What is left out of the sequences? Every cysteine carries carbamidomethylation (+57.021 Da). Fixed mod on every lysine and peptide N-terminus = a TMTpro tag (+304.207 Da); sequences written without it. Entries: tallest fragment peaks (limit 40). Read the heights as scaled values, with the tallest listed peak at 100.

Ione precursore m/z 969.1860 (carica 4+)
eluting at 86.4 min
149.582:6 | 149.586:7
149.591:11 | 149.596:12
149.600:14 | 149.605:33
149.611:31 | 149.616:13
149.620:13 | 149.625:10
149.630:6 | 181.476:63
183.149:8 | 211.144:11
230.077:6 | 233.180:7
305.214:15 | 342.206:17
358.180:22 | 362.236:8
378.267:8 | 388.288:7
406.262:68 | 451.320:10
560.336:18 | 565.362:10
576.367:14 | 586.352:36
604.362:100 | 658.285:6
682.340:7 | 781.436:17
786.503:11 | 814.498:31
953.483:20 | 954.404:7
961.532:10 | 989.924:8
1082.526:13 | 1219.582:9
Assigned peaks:
  183.149 internal PL-CO
  211.144 internal PL
  230.077 internal ND
  305.214 intact tag
  358.180 internal PLM(ox)
  378.267 a1
  406.262 b1
  451.320 y1
  565.362 y2
  576.367 a3
  586.352 b3-H2O
  604.362 b3
  658.285 internal PLM(ox)AND
  781.436 y4
  786.503 a5
  814.498 b5
  953.483 y6
  954.404 y14++
  961.532 b6
  989.924 y15++
  1082.526 y7
  1219.582 y8
ID: TPTPLM(ox)ANDSTETSEAGEEEEDHEGDSENK, probability 0.90
Modified residues: oxidation on M6; Calculated monoisotopic mass: 3872.7151 Da; Intensity explained: 61%; Bonds covered: 12 of 29; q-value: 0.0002; Order not fixed by the main ion series: P2-T3, P4-L5, A7-E15, G17-D22, G25-D26, S27-E28

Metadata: Species listed for the study: Homo sapiens and Mus musculus. Sample details: run type: fraction series; material: hippocampus; tmt channels: wild type and Crbn knockout mice (4 each); fraction: 4. Proteins were proteolysed with trypsin. Which instrument and fragmentation? Orbitrap Eclipse and HCD.